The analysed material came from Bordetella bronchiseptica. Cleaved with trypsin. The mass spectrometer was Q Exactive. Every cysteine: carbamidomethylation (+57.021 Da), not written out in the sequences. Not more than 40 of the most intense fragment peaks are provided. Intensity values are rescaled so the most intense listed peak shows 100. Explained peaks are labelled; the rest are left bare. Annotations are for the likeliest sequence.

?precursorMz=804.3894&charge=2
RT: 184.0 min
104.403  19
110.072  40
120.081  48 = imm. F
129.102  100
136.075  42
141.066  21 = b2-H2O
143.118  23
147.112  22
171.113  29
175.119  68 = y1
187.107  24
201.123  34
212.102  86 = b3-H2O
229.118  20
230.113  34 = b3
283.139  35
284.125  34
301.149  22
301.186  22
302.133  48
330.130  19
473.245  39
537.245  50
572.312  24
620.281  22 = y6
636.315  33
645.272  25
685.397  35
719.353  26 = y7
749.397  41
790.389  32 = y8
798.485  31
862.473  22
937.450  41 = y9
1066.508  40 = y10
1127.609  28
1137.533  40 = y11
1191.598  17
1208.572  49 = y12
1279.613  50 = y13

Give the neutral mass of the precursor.
It is 1606.764 Da, since (m/z − 1.00728) × 2 gives that value.

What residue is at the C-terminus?
R (arginine).

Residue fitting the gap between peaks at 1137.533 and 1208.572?
The residue matching the gap of 71.039 is alanine (A), residue mass 71.037.

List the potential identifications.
{"GTAVAAAEFAVMAGADR": "90%"}
Another precursor seems to contribute: VSDIDDVILVGGM(ox)TR (2+, m/z 803.41): b2 187.107, b3 302.133, y5 537.245, y6 636.315, b6 645.272, y7 749.397, y11 1191.598